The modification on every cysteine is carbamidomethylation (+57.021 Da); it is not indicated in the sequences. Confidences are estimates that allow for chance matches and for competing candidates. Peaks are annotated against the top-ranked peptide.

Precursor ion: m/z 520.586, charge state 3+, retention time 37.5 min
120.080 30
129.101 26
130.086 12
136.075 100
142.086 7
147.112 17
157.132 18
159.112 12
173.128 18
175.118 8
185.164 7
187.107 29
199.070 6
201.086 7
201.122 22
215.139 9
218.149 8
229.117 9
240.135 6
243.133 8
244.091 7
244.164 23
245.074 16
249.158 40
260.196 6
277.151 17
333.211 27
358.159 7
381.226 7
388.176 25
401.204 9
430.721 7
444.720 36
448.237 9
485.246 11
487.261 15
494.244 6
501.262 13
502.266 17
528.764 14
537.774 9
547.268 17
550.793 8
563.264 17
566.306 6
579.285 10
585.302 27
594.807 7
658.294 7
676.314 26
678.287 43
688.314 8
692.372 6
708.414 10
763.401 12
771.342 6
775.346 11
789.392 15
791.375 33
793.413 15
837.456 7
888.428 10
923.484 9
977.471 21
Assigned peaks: y(1)+ (147.112), y(2)+ (218.149), y(5)+ (547.268), y(6)+ (676.314), y(7)+ (789.392), y(8)++ (430.721), y(13)++ (688.314), b(8)+ (771.342), y(1)-H2O+ (129.101), y(1)-NH3+ (130.086), y(2)-NH3+ (201.122), y(6)-H2O+ (658.294), a(2)+ (157.132)
Sequence: ALDEAEAALEAEEAK 99%
Modified residues: none
Elemental formula: C65H106N16O28
Theoretical neutral mass: 1558.7362 Da
Bond coverage: 7 of 14
Protein match: Myosin-3 (myo-3, P12844)
Protein positions: 1556-1570
Neutral mass: 1558.736 Da
Order not fixed by the main ion series: A1-L2, D3-A7, A11-E13

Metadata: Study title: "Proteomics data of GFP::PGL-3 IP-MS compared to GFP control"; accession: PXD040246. In terms of species, the sample is from Caenorhabditis elegans. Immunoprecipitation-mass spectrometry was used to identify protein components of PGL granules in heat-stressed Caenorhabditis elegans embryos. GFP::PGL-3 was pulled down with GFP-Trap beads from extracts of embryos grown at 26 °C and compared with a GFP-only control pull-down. Recorded for this sample: material: embryos; treatment: heat stress (26 °C); extract: GFP-Trap immunoprecipitation. Protein cleavage by trypsin. The measurements used Orbitrap Exploris 480 as the mass spectrometer and HCD for fragmentation.